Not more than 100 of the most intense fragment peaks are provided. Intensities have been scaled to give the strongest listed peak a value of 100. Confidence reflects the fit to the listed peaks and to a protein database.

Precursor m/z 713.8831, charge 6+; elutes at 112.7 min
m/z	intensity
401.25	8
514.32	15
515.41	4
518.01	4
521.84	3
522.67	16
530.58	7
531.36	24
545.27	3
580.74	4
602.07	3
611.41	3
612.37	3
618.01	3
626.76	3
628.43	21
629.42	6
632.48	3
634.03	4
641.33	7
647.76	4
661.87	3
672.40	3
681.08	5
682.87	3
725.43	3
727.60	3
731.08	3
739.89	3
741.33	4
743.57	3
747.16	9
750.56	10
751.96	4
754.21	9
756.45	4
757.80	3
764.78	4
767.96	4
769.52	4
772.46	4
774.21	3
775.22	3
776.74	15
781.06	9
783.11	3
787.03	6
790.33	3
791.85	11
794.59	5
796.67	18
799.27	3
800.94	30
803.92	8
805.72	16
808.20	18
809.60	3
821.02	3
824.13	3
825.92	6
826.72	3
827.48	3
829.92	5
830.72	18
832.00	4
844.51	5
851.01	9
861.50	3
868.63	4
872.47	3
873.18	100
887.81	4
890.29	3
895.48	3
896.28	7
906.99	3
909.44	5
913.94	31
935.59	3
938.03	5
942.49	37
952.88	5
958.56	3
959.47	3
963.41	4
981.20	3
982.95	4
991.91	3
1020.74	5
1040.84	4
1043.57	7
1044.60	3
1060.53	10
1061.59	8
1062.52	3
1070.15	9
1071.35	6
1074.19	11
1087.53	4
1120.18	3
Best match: TKDAESTM(+15.99)TVGTYLAQRLVEIGIKNHFVVPGDYNLRLL
Match confidence: 98%
PTMs: oxidation on M8
Chemical formula: C191H309N51O58S
Calculated monoisotopic mass: 4277.2518 Da
Mass error: +0.7 ppm
Intensity explained: 11%
Bond coverage: 6 of 37
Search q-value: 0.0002
Precursor neutral mass: 4277.255 Da
Assigned peaks:
401.25 → y(3)
514.32 → y(4)
628.43 → y(5)
1060.53 → y(9)
803.92 → y(21)+++
545.27 → b(5)
515.41 → y(4) isotope
629.42 → y(5) isotope
1061.59 → y(9) isotope

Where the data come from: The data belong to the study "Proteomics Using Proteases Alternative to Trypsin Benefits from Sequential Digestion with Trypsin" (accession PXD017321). Species of origin: Schizosaccharomyces pombe OY26. Recorded for this sample: strain: oy26; material: whole cell lysate; extract: in-gel digest with AspN. Protein cleavage by Asp-N. Instrument: LTQ Orbitrap Elite; fragmentation: CID. Fragment masses are of low resolution, good to about 0.5 m/z.